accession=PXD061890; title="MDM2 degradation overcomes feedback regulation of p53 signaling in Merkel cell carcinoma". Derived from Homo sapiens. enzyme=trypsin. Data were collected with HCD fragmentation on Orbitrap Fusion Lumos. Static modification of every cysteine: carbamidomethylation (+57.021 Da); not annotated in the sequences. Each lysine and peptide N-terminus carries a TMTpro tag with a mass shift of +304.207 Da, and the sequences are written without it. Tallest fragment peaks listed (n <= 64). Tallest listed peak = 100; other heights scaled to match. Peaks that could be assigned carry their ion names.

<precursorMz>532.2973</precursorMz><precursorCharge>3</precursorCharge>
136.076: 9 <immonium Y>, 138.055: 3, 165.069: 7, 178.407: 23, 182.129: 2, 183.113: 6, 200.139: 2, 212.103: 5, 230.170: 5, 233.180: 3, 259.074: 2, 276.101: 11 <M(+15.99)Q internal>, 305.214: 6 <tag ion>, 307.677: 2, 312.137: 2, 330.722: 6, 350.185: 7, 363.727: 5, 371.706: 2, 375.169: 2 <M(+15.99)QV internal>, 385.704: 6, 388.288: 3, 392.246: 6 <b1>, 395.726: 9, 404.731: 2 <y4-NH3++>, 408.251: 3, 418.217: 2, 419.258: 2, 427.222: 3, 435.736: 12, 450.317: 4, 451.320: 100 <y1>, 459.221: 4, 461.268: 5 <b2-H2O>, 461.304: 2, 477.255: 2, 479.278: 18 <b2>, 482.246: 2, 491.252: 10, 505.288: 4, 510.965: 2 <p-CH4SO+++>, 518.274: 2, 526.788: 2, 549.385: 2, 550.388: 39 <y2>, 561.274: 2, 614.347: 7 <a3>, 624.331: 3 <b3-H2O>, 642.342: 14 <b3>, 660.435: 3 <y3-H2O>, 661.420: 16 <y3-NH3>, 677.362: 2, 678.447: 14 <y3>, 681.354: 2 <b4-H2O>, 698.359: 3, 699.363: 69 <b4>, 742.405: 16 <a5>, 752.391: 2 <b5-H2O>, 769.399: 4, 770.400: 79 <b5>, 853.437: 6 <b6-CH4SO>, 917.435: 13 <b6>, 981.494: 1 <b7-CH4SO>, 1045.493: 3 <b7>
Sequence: SSYGAM(+15.99)QVK, confident
PTMs: oxidation on M6; Precursor mass error: +1.2 ppm; Matched intensity: 73%; Cleavages seen: 8 of 8; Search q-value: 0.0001; Stretches of unproven order: none